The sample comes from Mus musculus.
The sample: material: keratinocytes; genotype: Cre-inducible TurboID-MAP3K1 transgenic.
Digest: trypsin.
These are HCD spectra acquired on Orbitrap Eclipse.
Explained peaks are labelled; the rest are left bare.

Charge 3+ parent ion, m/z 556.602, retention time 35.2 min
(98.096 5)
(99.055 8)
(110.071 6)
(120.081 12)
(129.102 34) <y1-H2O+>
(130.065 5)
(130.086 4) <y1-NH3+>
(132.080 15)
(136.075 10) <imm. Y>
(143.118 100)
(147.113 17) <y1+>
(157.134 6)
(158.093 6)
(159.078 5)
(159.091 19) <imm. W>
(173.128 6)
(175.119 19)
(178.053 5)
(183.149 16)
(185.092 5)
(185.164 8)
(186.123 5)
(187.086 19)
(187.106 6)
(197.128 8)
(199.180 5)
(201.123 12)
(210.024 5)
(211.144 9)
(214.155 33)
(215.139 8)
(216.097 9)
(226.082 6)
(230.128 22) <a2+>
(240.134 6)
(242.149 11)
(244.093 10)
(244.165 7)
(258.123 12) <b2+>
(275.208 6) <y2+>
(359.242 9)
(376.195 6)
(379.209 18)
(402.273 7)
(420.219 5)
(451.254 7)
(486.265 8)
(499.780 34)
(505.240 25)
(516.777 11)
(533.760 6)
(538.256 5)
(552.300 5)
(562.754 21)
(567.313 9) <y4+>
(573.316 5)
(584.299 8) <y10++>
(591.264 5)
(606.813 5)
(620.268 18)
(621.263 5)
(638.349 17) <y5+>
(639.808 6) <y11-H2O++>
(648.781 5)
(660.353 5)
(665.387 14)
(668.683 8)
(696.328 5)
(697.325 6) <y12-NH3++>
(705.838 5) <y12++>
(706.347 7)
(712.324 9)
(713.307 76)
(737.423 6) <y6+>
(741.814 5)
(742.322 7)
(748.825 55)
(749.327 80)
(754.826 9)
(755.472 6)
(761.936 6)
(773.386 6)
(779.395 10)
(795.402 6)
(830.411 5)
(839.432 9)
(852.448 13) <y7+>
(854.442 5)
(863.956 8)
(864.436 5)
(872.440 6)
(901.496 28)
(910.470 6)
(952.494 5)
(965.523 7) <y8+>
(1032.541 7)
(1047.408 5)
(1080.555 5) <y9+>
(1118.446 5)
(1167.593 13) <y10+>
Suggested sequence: AWNESDLDVAYEKK (99%)
Modifications: none
Chemical formula: C74H110N18O26
Explained intensity: 18%
Bonds covered: 10 of 13
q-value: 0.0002
From protein: RelA-associated inhibitor (Ppp1r13l, Q5I1X5)
Protein positions: 248-261
Organism: Mus musculus
Precursor neutral mass: 1666.784 Da